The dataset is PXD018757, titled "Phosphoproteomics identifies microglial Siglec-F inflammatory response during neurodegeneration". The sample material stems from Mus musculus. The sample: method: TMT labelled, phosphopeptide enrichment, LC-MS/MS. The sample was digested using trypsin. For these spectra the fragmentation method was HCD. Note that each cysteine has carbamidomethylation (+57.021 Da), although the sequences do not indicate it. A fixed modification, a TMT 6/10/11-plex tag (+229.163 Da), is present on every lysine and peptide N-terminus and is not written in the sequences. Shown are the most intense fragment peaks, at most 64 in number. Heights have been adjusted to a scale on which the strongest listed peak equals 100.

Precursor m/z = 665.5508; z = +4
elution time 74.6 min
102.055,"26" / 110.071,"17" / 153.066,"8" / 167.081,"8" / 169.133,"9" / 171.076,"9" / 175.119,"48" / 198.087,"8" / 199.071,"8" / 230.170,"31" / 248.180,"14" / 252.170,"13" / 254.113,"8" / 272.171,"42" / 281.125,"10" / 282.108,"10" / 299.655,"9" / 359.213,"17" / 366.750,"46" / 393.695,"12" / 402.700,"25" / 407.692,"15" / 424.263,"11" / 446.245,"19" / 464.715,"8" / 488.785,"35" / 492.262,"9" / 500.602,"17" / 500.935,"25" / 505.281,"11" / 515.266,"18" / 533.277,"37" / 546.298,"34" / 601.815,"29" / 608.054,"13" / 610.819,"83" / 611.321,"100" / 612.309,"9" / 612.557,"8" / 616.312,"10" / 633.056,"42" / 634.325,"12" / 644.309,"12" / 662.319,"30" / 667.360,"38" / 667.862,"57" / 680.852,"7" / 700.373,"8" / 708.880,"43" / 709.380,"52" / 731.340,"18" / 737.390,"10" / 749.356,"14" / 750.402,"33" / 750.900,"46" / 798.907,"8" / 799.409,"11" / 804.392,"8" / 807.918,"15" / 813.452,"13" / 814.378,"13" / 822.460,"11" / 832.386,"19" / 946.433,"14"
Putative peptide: ESSESTNT(+79.97)T(+79.97)IEDEDTKVR 0.40 or ESSEST(+79.97)NTT(+79.97)IEDEDTKVR 0.40 or ESSES(+79.97)TNTT(+79.97)IEDEDTKVR 0.10 or ESSEST(+79.97)NT(+79.97)TIEDEDTKVR 0.05
Localization is not certain.
Protein: Calcium/calmodulin-dependent protein kinase type II subunit alpha (Camk2a, P11798); Residues: 329-346
Assignments under the best match: [(175.12, "y1 +R"), (366.75, "y4(2+) +TKV"), (424.26, "y5(2+) +D"), (488.79, "y6(2+) +E"), (546.30, "y7(2+) +D"), (610.82, "y8(2+) +E"), (667.36, "y9(2+) +I"), (359.21, "b1 +E"), (446.25, "b2 +S"), (533.28, "b3 +S"), (662.32, "b4 +E"), (749.36, "b5 +S"), (601.82, "y8-H2O(2+)"), (708.88, "y10-H3PO4(2+)"), (515.27, "b3-H2O"), (644.31, "b4-H2O"), (731.34, "b5-H2O"), (832.39, "b6-H2O"), (946.43, "b7-H2O"), (505.28, "a3"), (634.33, "a4"), (102.06, "E immonium"), (230.17, "cleaved tag"), (611.32, "y8(2+)+i"), (667.86, "y9(2+)+i"), (709.38, "y10-H3PO4(2+)+i")]